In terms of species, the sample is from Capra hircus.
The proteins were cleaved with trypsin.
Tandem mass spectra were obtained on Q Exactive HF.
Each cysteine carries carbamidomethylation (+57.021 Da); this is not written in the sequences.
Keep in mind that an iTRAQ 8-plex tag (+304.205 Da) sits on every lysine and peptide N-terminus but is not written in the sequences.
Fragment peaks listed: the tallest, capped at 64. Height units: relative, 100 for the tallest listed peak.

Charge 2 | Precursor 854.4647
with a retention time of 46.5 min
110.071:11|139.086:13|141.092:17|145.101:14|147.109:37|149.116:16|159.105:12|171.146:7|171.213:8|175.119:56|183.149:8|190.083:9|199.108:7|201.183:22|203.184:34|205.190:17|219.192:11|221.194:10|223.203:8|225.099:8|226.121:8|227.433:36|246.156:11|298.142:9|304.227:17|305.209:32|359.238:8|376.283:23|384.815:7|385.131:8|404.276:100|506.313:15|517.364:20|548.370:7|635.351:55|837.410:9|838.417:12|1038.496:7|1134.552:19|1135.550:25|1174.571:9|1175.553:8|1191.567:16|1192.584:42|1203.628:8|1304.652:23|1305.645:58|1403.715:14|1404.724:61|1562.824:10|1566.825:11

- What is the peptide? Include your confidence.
  * VLGPAESDEFLAR: 99%

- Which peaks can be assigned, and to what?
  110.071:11 none|139.086:13 none|141.092:17 none|145.101:14 none|147.109:37 none|149.116:16 none|159.105:12 none|171.146:7 none|171.213:8 none|175.119:56 y1+|183.149:8 none|190.083:9 none|199.108:7 none|201.183:22 none|203.184:34 none|205.190:17 none|219.192:11 none|221.194:10 none|223.203:8 none|225.099:8 none|226.121:8 none|227.433:36 none|246.156:11 y2+|298.142:9 int. PAE|304.227:17 none|305.209:32 none|359.238:8 y3+|376.283:23 a1+|384.815:7 none|385.131:8 none|404.276:100 b1+|506.313:15 y4+|517.364:20 b2+|548.370:7 none|635.351:55 y5+|837.410:9 y7+|838.417:12 none|1038.496:7 none|1134.552:19 y10+|1135.550:25 y10+ isotope|1174.571:9 none|1175.553:8 none|1191.567:16 y11+|1192.584:42 none|1203.628:8 none|1304.652:23 y12+|1305.645:58 none|1403.715:14 none|1404.724:61 none|1562.824:10 none|1566.825:11 none

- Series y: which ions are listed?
  y1, y2, y3, y4, y5, y7, y10, y11 and y12.

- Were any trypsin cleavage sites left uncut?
  No site was missed.

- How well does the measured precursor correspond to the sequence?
  +0.1 ppm, based on a calculated m/z of 854.4646.

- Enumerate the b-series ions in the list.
  b1 and b2.